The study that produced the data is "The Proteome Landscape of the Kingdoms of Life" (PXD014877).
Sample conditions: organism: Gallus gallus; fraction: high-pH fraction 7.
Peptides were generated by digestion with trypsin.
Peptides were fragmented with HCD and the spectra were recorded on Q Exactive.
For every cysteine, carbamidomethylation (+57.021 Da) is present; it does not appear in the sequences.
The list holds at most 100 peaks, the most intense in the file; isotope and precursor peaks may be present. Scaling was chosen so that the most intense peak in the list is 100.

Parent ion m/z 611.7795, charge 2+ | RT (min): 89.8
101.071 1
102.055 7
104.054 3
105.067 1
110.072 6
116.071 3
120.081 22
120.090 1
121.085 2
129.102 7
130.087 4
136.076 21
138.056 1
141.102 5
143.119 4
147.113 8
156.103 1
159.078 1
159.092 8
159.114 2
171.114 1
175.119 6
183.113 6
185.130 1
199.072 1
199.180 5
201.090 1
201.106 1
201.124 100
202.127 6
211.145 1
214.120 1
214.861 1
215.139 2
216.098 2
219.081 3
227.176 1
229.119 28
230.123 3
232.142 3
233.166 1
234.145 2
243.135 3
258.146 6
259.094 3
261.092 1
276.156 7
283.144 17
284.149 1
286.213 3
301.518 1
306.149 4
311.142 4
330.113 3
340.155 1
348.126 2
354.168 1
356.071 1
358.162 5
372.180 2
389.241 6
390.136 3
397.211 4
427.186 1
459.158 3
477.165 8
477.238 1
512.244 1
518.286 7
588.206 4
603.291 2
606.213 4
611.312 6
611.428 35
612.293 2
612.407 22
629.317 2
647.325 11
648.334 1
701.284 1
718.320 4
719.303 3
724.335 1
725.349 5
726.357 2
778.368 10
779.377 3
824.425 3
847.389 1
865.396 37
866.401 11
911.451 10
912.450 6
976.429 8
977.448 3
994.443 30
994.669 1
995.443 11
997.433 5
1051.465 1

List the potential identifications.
{"DLESMEEIEK": "99%"}

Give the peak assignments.
102.055,imm(E)
104.054,imm(M)
129.102,y1-18
130.087,y1-17
147.113,y1
201.124,a2
202.127,a2+i
215.139,LE-28 internal
219.081,SM internal
229.119,b2
230.123,b2+i
243.135,LE internal
258.146,y2-18
259.094,EE internal
261.092,ME internal
276.156,y2
330.113,ESM-18 internal
340.155,b3-18
348.126,ESM internal
354.168,EEI-18 internal
358.162,b3
372.180,EEI internal
389.241,y3
390.136,MEE internal
427.186,b4-18
477.165,ESME internal
518.286,y4
629.317,y5-18
647.325,y5
648.334,y5+i
778.368,y6
779.377,y6+i
847.389,y7-18
865.396,y7
866.401,y7+i
976.429,y8-18
994.443,y8
995.443,y8+i

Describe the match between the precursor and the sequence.
Error in ppm: +0.8 (calculated m/z 611.7790).

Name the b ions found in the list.
b2 and b3.